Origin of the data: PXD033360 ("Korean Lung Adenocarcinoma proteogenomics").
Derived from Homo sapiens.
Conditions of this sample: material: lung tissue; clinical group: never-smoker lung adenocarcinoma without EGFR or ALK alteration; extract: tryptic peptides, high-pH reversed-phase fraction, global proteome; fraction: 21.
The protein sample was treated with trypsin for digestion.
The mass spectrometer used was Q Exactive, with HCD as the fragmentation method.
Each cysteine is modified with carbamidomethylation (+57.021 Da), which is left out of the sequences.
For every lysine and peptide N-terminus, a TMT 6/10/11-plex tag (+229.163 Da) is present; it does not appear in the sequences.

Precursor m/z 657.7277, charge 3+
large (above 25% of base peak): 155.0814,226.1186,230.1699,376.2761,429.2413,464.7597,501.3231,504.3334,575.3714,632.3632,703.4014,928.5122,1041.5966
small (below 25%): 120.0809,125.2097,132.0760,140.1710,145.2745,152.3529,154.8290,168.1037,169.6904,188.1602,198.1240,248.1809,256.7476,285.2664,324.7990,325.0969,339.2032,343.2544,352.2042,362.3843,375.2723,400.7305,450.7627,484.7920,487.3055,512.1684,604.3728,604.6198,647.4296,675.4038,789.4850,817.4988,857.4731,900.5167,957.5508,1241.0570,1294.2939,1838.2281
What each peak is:
376.2761	y1
504.3334	y2
575.3714	y3
817.4988	y5
343.2544	b1
501.3231	b3
632.3632	b4
703.4014	b5
857.4731	b7
928.5122	b8
1041.5966	b9
487.3055	y2-NH3
604.3728	a4
675.4038	a5
900.5167	a8
155.0814	internal-PG
226.1186	internal-APG
339.2032	internal-PGAL
230.1699	intact tag
Possible identities: {"IASMAPGALLLEAQK": "99%"}
Molecular formula: C83[13C]8H157N19[15N]2O24S | Mass error: -1.4 ppm | Bond coverage: 11 of 14 | Organism: Homo sapiens | Observed mass: 1970.161 Da | Order taken from the database: A2-S3, P6-G7, L11-E12